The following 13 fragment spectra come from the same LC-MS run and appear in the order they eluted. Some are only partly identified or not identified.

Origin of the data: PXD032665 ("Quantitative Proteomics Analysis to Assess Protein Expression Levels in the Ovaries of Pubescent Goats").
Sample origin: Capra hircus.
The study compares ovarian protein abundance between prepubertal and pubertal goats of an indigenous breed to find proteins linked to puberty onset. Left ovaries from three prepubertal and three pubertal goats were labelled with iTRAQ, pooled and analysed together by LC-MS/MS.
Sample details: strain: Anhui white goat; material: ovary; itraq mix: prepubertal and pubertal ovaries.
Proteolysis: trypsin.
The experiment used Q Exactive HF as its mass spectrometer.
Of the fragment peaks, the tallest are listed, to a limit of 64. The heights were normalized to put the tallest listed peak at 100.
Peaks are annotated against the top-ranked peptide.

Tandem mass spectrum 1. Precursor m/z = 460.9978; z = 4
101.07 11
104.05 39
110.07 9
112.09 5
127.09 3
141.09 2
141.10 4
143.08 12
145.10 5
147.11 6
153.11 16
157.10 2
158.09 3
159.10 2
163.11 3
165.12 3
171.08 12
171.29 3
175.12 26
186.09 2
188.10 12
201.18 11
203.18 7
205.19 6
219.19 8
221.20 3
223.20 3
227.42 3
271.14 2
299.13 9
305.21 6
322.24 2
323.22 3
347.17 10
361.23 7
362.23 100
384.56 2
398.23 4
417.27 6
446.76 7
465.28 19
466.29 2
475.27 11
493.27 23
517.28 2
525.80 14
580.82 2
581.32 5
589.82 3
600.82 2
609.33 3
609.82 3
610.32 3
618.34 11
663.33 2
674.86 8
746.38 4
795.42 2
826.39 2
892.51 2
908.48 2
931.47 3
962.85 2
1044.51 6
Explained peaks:
175.12 → y1
347.17 → y3
892.51 → y5
446.76 → y5^2+
475.27 → y6^2+
525.80 → y7^2+
589.82 → y8^2+
618.34 → y9^2+
674.86 → y10^2+
362.23 → b1
493.27 → b2
663.33 → b4
158.09 → y1-17
517.28 → y7-17^2+
580.82 → y8-18^2+
581.32 → y8-17^2+
609.33 → y9-18^2+
609.82 → y9-17^2+
931.47 → b7-18
1044.51 → b8-18
465.28 → a2
143.08 → int(P[Oxidation]G-28)
171.08 → int(P[Oxidation]G)
299.13 → int(P[Oxidation]GQ)
101.07 → imm. Q
104.05 → imm. M
112.09 → imm. R-17
305.21 → cleaved tag
610.32 → y9-17^2+ isotope
Top hit: [iTRAQ8plex]-GMP[Oxidation]GQTGP[Oxidation]K[iTRAQ8plex]GDR
Confidence: medium, 75%

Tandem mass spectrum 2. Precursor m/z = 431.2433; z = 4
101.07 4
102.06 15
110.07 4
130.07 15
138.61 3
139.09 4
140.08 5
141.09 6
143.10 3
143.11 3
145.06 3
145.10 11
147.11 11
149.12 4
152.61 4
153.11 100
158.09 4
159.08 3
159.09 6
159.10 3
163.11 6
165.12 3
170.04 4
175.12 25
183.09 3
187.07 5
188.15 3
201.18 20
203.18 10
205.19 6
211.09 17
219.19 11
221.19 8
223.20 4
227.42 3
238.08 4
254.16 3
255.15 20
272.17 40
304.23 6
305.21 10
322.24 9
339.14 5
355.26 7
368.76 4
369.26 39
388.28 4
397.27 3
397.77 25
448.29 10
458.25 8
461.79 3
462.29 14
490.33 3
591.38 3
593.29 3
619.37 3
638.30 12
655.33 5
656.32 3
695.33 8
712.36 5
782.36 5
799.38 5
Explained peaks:
175.12 → y1
272.17 → y2
458.25 → y3
655.33 → y5
712.36 → y6
799.38 → y7
369.26 → b1^2+
397.77 → b2^2+
462.29 → b3^2+
158.09 → y1-17
254.16 → y2-18
255.15 → y2-17
638.30 → y5-17
695.33 → y6-17
782.36 → y7-17
101.07 → imm. Q
102.06 → imm. E
159.09 → imm. W
Top hit: [iTRAQ8plex]-K[iTRAQ8plex]GESGQS[Dehydrated]WPR
Confidence: fairly high, 85%
Elemental formula: C62[13C]14H120N22[15N]2O21
Error: -1.7 ppm

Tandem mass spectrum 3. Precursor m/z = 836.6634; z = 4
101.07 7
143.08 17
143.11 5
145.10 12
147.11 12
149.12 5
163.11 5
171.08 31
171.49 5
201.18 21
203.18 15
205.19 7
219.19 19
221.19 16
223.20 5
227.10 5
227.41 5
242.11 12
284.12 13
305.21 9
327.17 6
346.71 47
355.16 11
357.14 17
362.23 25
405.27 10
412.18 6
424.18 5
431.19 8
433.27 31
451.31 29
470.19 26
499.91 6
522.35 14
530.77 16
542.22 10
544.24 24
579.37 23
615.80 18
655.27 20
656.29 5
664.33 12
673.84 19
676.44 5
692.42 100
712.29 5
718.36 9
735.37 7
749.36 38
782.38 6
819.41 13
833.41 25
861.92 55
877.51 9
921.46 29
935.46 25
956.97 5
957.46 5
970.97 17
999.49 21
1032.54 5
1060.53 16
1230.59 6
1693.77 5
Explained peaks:
451.31 → y1
522.35 → y2
579.37 → y3
692.42 → y4
346.71 → y4^2+
877.51 → y6
673.84 → y11^2+
362.23 → b1
433.27 → b2
718.36 → b5
1060.53 → b8
530.77 → b8^2+
1230.59 → b10
615.80 → b10^2+
664.33 → b11^2+
749.36 → b13^2+
833.41 → b15^2+
861.92 → b16^2+
935.46 → b17^2+
970.97 → b18^2+
999.49 → b19^2+
405.27 → a2
143.08 → int(P[Oxidation]G-28)
171.08 → int(P[Oxidation]G)
227.10 → int(P[Oxidation]P[Oxidation])
242.11 → int(QP[Oxidation])
284.12 → int(GP[Oxidation]P[Oxidation])
357.14 → int(AP[Oxidation]GD)
470.19 → int(P[Oxidation]P[Oxidation]GAD)
101.07 → imm. Q
Top hit: [iTRAQ8plex]-GAP[Oxidation]GDRGEP[Oxidation]GPP[Oxidation]GPAGFAGP[Oxidation]P[Oxidation]GADGQP[Oxidation]GAK[iTRAQ8plex]
Confidence: medium, 70%

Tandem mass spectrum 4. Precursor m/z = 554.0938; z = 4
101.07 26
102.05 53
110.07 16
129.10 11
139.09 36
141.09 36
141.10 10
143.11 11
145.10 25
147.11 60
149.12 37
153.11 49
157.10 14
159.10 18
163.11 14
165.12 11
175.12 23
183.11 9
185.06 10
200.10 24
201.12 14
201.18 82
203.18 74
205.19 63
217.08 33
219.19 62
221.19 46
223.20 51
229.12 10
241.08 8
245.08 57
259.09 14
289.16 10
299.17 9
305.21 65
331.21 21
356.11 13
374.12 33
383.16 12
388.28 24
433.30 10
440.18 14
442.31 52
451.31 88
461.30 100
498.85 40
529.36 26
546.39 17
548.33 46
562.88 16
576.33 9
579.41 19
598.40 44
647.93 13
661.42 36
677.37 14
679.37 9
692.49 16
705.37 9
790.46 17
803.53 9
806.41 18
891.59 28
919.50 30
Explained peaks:
451.31 → y1
442.31 → y2^2+
498.85 → y3^2+
562.88 → y4^2+
598.40 → y5^2+
647.93 → y6^2+
546.39 → b2
661.42 → b3
331.21 → b3^2+
790.46 → b4
919.50 → b5
433.30 → y1-18
529.36 → b2-17
299.17 → int(VAQ)
356.11 → int(DEE-18)
374.12 → int(DEE)
677.37 → int(K[iTRAQ8plex]DE)
806.41 → int(K[iTRAQ8plex]DEE)
101.07 → imm. Q
102.05 → imm. E
Top hit: LK[iTRAQ8plex]DEEVAQLK[iTRAQ8plex]K[iTRAQ8plex]
Confidence: high, 99%
Elemental formula: C78[13C]21H173N24[15N]3O28
Error: -4.4 ppm
Organism: Capra hircus

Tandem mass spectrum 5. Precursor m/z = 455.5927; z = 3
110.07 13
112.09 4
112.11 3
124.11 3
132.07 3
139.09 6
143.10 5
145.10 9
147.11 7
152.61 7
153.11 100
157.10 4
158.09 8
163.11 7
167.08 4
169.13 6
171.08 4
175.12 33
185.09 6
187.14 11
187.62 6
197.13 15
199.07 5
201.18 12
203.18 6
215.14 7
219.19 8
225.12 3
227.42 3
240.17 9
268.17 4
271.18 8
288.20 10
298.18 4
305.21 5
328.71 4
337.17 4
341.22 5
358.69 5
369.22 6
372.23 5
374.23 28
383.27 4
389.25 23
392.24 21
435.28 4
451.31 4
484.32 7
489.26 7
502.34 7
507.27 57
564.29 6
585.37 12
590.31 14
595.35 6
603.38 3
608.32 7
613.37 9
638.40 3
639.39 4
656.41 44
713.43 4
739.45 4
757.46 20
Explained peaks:
175.12 → y1
288.20 → y2
389.25 → y3
502.34 → y4
585.37 → y5
656.41 → y6
328.71 → y6^2+
757.46 → y7
392.24 → b1
507.27 → b2
608.32 → b3
158.09 → y1-17
271.18 → y2-17
372.23 → y3-17
484.32 → y4-18
638.40 → y6-18
639.39 → y6-17
739.45 → y7-18
489.26 → b2-18
590.31 → b3-18
169.13 → int(T[Dehydrated]L-28)
187.14 → int(LT-28)
197.13 → int(T[Dehydrated]L)
215.14 → int(LT)
268.17 → int(AT[Dehydrated]L)
369.22 → int(TAT[Dehydrated]L)
112.09 → imm. R-17
305.21 → cleaved tag
Top hit: [iTRAQ8plex]-SDTTAT[Dehydrated]LTIR
Confidence: fairly high, 85%
Elemental formula: C51[13C]7H101N16[15N]O20
Error: -3.8 ppm

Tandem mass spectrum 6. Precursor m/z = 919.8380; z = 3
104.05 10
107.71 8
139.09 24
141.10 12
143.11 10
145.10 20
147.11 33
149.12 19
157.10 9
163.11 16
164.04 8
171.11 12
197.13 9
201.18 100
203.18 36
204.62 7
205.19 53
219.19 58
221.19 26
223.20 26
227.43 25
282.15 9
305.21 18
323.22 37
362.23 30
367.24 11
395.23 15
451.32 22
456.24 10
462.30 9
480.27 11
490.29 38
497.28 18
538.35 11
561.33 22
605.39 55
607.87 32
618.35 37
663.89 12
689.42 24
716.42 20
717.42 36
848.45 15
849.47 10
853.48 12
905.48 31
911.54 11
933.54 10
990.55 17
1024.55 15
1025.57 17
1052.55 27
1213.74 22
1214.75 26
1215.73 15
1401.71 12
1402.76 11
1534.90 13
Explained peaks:
451.32 → y1
605.39 → y3
990.55 → y8
853.48 → y12^2+
362.23 → b1
490.29 → b2
561.33 → b3
618.35 → b4
717.42 → b5
848.45 → b6
905.48 → b7
1052.55 → b8
716.42 → y4-18
462.30 → a2
689.42 → a5
1024.55 → a8
104.05 → imm. M
305.21 → cleaved tag
Top hit: [iTRAQ8plex]-GQAGVMGFP[Oxidation]GP[Oxidation]K[iTRAQ8plex]GAAGEPGK[iTRAQ8plex]
Confidence: medium, 75%

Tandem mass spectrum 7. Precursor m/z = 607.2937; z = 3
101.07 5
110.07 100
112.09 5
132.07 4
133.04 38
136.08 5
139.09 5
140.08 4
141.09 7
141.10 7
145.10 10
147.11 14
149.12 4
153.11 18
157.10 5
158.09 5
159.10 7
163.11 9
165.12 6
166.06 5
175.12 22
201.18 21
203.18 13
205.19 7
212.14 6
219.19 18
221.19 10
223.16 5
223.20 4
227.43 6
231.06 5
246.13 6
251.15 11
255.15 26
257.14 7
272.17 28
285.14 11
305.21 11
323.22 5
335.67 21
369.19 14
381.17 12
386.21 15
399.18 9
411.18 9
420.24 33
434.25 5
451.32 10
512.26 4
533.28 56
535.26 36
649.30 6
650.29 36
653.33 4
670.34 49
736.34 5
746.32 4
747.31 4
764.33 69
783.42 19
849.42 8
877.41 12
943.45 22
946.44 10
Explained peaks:
175.12 → y1
272.17 → y2
386.21 → y3
533.28 → y4
670.34 → y5
335.67 → y5^2+
783.42 → y6
943.45 → y7
420.24 → b1
535.26 → b2
650.29 → b3
764.33 → b4
877.41 → b5
158.09 → y1-17
255.15 → y2-17
369.19 → y3-17
746.32 → b4-18
747.31 → b4-17
736.34 → a4
849.42 → a5
223.16 → int(LH-28)
231.06 → int(DN[Deamidated])
251.15 → int(LH)
257.14 → int(HF-28)
285.14 → int(HF)
399.18 → int(HFN)
411.18 → int(C[Carbamidomethyl]LH)
512.26 → int(LHFN)
110.07 → imm. H
112.09 → imm. R-17
133.04 → imm. C(cam)
Top hit: [iTRAQ8plex]-DDN[Deamidated]NLC[Carbamidomethyl]LHFNPR
Confidence: fairly high, 90%
Runners-up: [iTRAQ8plex]-DDNN[Deamidated]LC[Carbamidomethyl]LHFNPR - very low, 5%
Elemental formula: C70[13C]7H118N23[15N]O25S
Error: -1.8 ppm

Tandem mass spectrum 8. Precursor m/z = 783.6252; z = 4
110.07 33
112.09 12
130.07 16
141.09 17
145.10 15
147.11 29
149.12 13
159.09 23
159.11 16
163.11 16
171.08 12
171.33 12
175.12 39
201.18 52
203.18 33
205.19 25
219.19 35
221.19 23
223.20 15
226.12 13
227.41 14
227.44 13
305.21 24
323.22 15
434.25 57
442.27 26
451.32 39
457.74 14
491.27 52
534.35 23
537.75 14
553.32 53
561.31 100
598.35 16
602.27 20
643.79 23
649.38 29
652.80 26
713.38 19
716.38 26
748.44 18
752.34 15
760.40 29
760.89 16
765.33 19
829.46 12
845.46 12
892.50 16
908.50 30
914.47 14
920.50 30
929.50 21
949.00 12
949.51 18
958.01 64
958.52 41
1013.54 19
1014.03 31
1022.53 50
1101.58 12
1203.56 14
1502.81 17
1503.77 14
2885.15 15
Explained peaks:
451.32 → y1
598.35 → y2
713.38 → y3
442.27 → b1
914.47 → b5
457.74 → b5^2+
537.75 → b6^2+
602.27 → b7^2+
652.80 → b8^2+
649.38 → y3-64
908.50 → y5-17
643.79 → b8-18^2+
765.33 → b10-18^2+
110.07 → imm. H
159.09 → imm. W
Top hit: [iTRAQ8plex]-HTQENC[Carbamidomethyl]ETWGVN[Deamidated]GETGTLVDM[Oxidation]K[iTRAQ8plex]
Confidence: fairly high, 85%
Runners-up: [iTRAQ8plex]-HTQENC[Carbamidomethyl]ETWGVNGETGTLVDM[Oxidation]K[iTRAQ8plex] selected as M+1 - very low, 5%
Elemental formula: C117[13C]14H207N35[15N]2O47S2
Error: -2.6 ppm

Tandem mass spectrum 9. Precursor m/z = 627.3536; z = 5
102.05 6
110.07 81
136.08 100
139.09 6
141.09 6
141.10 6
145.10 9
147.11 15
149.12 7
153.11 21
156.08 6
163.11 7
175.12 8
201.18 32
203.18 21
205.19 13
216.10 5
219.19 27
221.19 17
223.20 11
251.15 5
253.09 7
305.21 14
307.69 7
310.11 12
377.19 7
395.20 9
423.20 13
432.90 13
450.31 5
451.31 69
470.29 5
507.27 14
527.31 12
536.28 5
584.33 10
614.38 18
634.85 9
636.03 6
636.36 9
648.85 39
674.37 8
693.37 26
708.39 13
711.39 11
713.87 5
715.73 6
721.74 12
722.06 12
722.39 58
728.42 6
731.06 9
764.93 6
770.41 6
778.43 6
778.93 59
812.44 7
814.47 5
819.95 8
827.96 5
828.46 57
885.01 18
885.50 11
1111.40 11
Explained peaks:
451.31 → y1
614.38 → y2
307.69 → y2^2+
728.42 → y3
507.27 → b2
470.29 → b3^2+
527.31 → b4^2+
584.33 → b5^2+
648.85 → b6^2+
722.39 → b7^2+
778.93 → b8^2+
828.46 → b9^2+
885.01 → b10^2+
636.03 → b11^3+
674.37 → b12^3+
693.37 → b13^3+
731.06 → b14^3+
711.39 → y3-17
812.44 → y4-17
713.87 → b7-17^2+
770.41 → b8-17^2+
819.95 → b9-17^2+
216.10 → int(TN)
251.15 → int(IH)
253.09 → int(HN[Deamidated])
310.11 → int(HN[Deamidated]G)
423.20 → int(IHN[Deamidated]G)
102.05 → imm. E
110.07 → imm. H
136.08 → imm. Y
305.21 → cleaved tag
636.36 → b11^3+ isotope
Top hit: [iTRAQ8plex]-SDK[iTRAQ8plex]NNEFIVIHN[Deamidated]GIITNYK[iTRAQ8plex]
Confidence: medium, 80%
Runners-up: [iTRAQ8plex]-SDK[iTRAQ8plex]NNEFIVIHNGIITNYK[iTRAQ8plex] selected as M+1 - very low, 10%

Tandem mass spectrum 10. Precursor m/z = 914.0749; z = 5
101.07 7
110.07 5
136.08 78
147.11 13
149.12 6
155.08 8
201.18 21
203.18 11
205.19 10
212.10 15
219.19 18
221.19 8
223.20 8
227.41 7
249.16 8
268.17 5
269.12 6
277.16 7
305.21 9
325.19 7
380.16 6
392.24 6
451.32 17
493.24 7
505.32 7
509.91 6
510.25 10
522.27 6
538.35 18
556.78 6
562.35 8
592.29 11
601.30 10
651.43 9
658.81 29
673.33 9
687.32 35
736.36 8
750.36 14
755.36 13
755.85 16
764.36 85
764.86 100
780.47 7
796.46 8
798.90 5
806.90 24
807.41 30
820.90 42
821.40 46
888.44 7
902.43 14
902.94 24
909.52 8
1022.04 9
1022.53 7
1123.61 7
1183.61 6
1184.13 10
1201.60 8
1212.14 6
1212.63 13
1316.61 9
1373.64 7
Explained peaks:
451.32 → y1
538.35 → y2
651.43 → y3
780.47 → y4
909.52 → y5
1123.61 → y7
1183.61 → y14^2+
1212.14 → y15^2+
392.24 → b1
505.32 → b2
562.35 → b3
796.46 → b5
522.27 → b7^2+
1201.60 → b9
601.30 → b9^2+
1316.61 → b10
658.81 → b10^2+
1373.64 → b11
687.32 → b11^2+
764.36 → b13^2+
820.90 → b14^2+
902.43 → b15^2+
556.78 → b8-18^2+
592.29 → b9-18^2+
755.36 → b13-18^2+
755.85 → b13-17^2+
155.08 → int(GP)
212.10 → int(PN)
249.16 → int(LY-28)
268.17 → int(LGP)
269.12 → int(GPN)
277.16 → int(LY)
101.07 → imm. Q
110.07 → imm. H
136.08 → imm. Y
305.21 → cleaved tag
764.86 → b13^2+ isotope
821.40 → b14^2+ isotope
902.94 → b15^2+ isotope
Top hit: [iTRAQ8plex]-SLGPHSC[Carbamidomethyl]SAN[Deamidated]GPGLYLVQGPNLYC[Carbamidomethyl]YK[iTRAQ8plex]DVEELSK[iTRAQ8plex]
Confidence: high, 99%
Elemental formula: C181[13C]21H317N50[15N]3O62S2
Error: +0.9 ppm

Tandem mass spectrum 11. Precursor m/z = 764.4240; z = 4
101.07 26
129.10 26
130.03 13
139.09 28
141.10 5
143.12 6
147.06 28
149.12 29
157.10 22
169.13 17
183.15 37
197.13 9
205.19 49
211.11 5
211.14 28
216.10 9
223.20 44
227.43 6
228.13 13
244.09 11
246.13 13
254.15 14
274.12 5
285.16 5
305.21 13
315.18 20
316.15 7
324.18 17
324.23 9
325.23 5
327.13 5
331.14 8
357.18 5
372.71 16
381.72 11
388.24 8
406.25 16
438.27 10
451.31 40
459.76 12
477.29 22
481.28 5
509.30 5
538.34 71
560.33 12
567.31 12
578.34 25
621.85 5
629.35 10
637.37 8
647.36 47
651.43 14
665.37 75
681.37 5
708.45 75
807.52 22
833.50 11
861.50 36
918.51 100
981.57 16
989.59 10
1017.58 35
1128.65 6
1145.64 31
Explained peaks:
451.31 → y1
538.34 → y2
651.43 → y3
708.45 → y4
807.52 → y5
981.57 → y6
1128.65 → y7
406.25 → b1
477.29 → b2
578.34 → b3
665.37 → b4
861.50 → b6
918.51 → b7
1017.58 → b8
1145.64 → b9
560.33 → b3-18
647.36 → b4-18
637.37 → a4
833.50 → a6
989.59 → a8
129.10 → int(VG-28)
157.10 → int(VG)
169.13 → int(PV-28)
183.15 → int(PI-28)
197.13 → int(PV)
211.14 → int(PI)
216.10 → int(NT)
228.13 → int(VQ)
244.09 → int(NE)
246.13 → int(C[Propionamide]V-28)
254.15 → int(PVG)
274.12 → int(C[Propionamide]V)
331.14 → int(C[Propionamide]VG)
357.18 → int(LNE)
567.31 → int(PILNE)
101.07 → imm. Q
Top hit: [iTRAQ8plex]-TATSPVGVQPILNENTFC[Propionamide]VGLSK[iTRAQ8plex]
Confidence: fairly high, 90%
Elemental formula: C121[13C]14H224N34[15N]2O41S
Error: -0.4 ppm

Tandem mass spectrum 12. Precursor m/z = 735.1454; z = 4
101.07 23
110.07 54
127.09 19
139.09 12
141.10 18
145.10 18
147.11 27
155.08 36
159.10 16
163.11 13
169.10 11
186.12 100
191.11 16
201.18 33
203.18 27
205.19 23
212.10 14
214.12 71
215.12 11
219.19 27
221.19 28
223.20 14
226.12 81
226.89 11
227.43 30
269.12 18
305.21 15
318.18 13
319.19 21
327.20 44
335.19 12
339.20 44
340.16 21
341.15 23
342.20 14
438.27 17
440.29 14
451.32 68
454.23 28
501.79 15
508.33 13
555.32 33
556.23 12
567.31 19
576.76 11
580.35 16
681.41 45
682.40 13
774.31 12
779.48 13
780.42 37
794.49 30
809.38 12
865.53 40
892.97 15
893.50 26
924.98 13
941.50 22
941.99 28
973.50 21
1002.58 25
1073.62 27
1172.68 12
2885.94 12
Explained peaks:
451.32 → y1
580.35 → y2
681.41 → y3
794.49 → y4
865.53 → y5
1002.58 → y6
501.79 → y6^2+
1073.62 → y7
1172.68 → y8
973.50 → y17^2+
214.12 → b2
327.20 → b3
440.29 → b4
555.32 → b5
780.42 → b7
893.50 → b8
186.12 → a2
226.12 → int(PQ)
339.20 → int(PQL)
341.15 → int(DPQ)
342.20 → int(LLD)
438.27 → int(PQLV)
454.23 → int(LDPQ)
101.07 → imm. Q
110.07 → imm. H
305.21 → cleaved tag
Top hit: NVLLDPQLVP[Oxidation]GGGASEMAVAHALTEK[iTRAQ8plex]
Confidence: low, 55%
Runners-up: NVLLDPQLVPGGGASEM[Oxidation]AVAHALTEK[iTRAQ8plex] - low, 45%

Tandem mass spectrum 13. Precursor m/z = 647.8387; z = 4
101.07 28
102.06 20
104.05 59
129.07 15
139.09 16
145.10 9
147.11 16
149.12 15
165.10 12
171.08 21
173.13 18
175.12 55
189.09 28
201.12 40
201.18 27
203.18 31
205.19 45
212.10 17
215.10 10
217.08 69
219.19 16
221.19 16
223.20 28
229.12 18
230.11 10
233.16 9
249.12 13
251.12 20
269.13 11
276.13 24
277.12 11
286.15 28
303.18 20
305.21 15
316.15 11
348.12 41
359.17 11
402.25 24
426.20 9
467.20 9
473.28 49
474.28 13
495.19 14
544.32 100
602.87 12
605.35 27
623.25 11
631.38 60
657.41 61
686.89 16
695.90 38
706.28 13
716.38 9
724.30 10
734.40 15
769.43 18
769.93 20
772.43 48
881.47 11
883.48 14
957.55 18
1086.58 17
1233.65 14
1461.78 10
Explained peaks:
175.12 → y1
303.18 → y2
402.25 → y3
473.28 → y4
544.32 → y5
657.41 → y6
772.43 → y7
602.87 → y8^2+
631.38 → y9^2+
695.90 → y10^2+
769.43 → y11^2+
883.48 → y13^2+
217.08 → b2
348.12 → b3
495.19 → b4
623.25 → b5
724.30 → b6
286.15 → y2-17
686.89 → y10-18^2+
706.28 → b6-18
189.09 → a2
467.20 → a4
173.13 → int(TV-28)
201.12 → int(TV)
212.10 → int(QT-18)
215.10 → int(VD)
229.12 → int(DL)
230.11 → int(QT)
249.12 → int(FE-28)
276.13 → int(FQ)
277.12 → int(FE)
316.15 → int(TVD)
734.40 → int(EGK[iTRAQ8plex]D)
101.07 → imm. Q
102.06 → imm. E
104.05 → imm. M
769.93 → y11^2+ isotope
Top hit: TDMFQTVDLFEGK[iTRAQ8plex]DLAAVQR
Confidence: high, 99%
Elemental formula: C107[13C]7H182N29[15N]O36S
Error: -0.1 ppm